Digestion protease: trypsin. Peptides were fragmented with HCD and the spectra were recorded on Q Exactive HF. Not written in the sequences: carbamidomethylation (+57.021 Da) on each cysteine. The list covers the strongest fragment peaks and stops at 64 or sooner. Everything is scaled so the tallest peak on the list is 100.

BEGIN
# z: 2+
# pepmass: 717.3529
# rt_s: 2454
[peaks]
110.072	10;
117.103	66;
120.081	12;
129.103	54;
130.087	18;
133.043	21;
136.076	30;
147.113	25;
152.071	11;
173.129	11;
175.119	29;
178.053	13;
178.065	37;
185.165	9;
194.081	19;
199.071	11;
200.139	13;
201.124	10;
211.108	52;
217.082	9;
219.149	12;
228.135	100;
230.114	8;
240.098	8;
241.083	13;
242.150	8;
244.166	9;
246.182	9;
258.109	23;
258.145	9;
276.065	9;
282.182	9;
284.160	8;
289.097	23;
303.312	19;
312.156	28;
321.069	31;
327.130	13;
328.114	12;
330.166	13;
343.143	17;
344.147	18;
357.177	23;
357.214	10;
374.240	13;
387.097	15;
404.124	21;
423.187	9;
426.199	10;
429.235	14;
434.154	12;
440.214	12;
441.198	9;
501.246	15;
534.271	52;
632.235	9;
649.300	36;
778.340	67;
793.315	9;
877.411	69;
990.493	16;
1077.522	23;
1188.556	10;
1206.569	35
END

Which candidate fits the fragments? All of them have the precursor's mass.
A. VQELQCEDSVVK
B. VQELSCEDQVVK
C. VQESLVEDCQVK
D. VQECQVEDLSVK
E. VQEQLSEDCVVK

Result: C, VQESLVEDCQVK. Looking at matched b and y ions, we get 6 for A, 7 for B, 12 for C, 6 for D and 6 for E.

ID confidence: 0.99
Identified fragments: 228.135 (b2), 877.411 (y7), 778.340 (y6), 129.103 (y1-18), 534.271 (y4), 211.108 (b2-17), 649.300 (y5), 1206.569 (y10), 312.156 (int. ESL-18), 147.113 (y1), 258.109 (int. QE), 357.177 (b3), 289.097 (int. CQ), 1077.522 (y9), 133.043 (C(cam) immonium), 404.124 (int. DCQ), 344.147 (int. VED), 130.087 (y1-17), 990.493 (y8), 429.235 (int. ESLV), 330.166 (int. ESL), 200.139 (a2), 374.240 (y3), 173.129 (int. SL-28), 199.071 (int. ES-18), 201.124 (int. SL), 1188.556 (y10-18), 426.199 (b4-18), 357.214 (y3-17), 246.182 (y2), 276.065 (int. DC), 217.082 (int. ES), 230.114 (int. QE-28), 240.098 (int. QE-18)